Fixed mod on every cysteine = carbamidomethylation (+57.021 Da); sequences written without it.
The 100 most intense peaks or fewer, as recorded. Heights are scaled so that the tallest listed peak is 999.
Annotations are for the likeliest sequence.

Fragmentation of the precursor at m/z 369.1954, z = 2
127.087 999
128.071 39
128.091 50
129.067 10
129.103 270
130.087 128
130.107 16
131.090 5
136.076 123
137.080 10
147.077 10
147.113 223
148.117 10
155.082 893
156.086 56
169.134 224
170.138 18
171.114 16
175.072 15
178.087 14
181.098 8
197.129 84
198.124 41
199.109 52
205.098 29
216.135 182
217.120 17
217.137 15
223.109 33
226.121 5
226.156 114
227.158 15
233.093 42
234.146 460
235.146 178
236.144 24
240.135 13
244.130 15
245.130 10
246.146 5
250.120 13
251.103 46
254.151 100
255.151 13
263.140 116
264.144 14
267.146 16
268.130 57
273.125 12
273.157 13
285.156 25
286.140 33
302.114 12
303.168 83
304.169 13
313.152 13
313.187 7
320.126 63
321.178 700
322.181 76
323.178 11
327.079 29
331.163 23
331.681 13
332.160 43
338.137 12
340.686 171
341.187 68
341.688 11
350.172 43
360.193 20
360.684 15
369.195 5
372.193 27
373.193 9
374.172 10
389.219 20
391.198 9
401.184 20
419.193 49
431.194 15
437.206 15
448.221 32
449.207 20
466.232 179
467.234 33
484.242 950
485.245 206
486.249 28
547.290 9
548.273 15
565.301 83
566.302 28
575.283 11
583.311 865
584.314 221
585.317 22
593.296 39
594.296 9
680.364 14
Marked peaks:
127.087 → a2
128.091 → a2 M+1
129.103 → y1-H2O
130.087 → y1-NH3
130.107 → y1-H2O M+1
131.090 → y1-NH3 M+1
136.076 → imm. Y
137.080 → imm. Y M+1
147.077 → internal SS-CO
147.113 → y1
148.117 → y1 M+1
155.082 → b2
156.086 → b2 M+1
169.134 → internal PV-CO
170.138 → internal PV-CO M+1
175.072 → internal SS
197.129 → internal PV
216.135 → y2-H2O
217.120 → y2-NH3
217.137 → y2-H2O M+1
223.109 → internal YS-CO
226.156 → a3
227.158 → a3 M+1
233.093 → internal YS-H2O
234.146 → y2
235.146 → internal VY-CO
251.103 → internal YS
254.151 → b3
263.140 → internal VY
264.144 → internal VY M+1
303.168 → y3-H2O
304.169 → y3-H2O M+1
320.126 → internal YSS-H2O
321.178 → y3
322.181 → y3 M+1
331.681 → y6-H2O 2+
332.160 → internal VYS-H2O
338.137 → internal YSS
340.686 → y6 2+
341.187 → y6 2+ M+1
341.688 → y6 2+ M+2
350.172 → internal VYS
360.193 → precursor-H2O 2+
360.684 → precursor-NH3 2+
369.195 → precursor 2+
437.206 → internal VYSS
466.232 → y4-H2O
467.234 → y4-H2O M+1
484.242 → y4
485.245 → y4 M+1
486.249 → y4 M+2
565.301 → y5-H2O
566.302 → y5-H2O M+1
583.311 → y5
584.314 → y5 M+1
585.317 → y5 M+2
680.364 → y6
Suggested sequence: GPVYSSK
Confidence: firm
Modifications: none
Formula: C33H52N8O11
Precursor error: +0.9 ppm
Matched intensity: 91%
Cleavages seen: 6 of 6
Taxon: Homo sapiens
Precursor neutral mass: 736.376 Da
Stretches of unproven order: none

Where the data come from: organism=Homo sapiens. The method of fragmentation was HCD.